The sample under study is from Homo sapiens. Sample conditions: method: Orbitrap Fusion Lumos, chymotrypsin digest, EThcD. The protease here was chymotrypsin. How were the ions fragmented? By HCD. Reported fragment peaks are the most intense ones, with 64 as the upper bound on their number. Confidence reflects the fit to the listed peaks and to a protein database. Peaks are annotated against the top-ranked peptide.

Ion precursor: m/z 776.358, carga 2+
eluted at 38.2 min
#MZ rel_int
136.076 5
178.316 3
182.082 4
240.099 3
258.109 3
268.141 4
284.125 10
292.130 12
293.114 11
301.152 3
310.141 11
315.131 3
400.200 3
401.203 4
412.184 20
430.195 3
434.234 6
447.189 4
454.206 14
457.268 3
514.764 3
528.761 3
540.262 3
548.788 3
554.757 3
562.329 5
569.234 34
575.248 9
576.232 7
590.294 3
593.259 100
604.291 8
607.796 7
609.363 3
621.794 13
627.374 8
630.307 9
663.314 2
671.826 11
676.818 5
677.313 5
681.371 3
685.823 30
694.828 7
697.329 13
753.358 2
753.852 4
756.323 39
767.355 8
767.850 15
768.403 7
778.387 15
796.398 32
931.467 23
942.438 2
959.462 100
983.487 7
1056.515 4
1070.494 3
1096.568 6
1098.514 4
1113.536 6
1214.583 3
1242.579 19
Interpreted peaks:
y1 +Y 182.08
y2 +Q 310.14
y5 +PGE 593.26
y6 +Y 756.32
y8 +KV 983.49
y9 +D 1098.51
b2 +[Gln->pyro-Glu]-QR 268.14
b4 +AD 454.21
b5 +D 569.23
b6 +K 697.33
b7 +V 796.40
b8 +Y 959.46
b9 +P 1056.52
b9++ 528.76
b10 +G 1113.54
b11 +E 1242.58
b11++ 621.79
b12++ +Q 685.82
y2-H2O 292.13
y2-NH3 293.11
y5-H2O 575.25
y5-NH3 576.23
b7-H2O 778.39
b8-NH3 942.44
b12-H2O++ 676.82
b12-NH3++ 677.31
a7 768.40
a8 931.47
a11 1214.58
precursor-H2O++ 767.36
precursor-NH3++ 767.85
int EQ-H2O 240.10
int EQ 258.11
int PGE 284.13
int GEQ 315.13
int PGEQ 412.18
int ADDK 430.20
int YPGE 447.19
imm Y 136.08
Candidates:
* [Gln->pyro-Glu]-QRADDKVYPGEQY	99%
Chemical formula: C68H98N18O24
Calculated monoisotopic mass: 1550.7001 Da
Bond coverage: 10 of 12
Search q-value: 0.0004
Protein's organism: Homo sapiens
Precursor neutral mass: 1550.701 Da
Stretches of unproven order: Q1-R2, A3-D4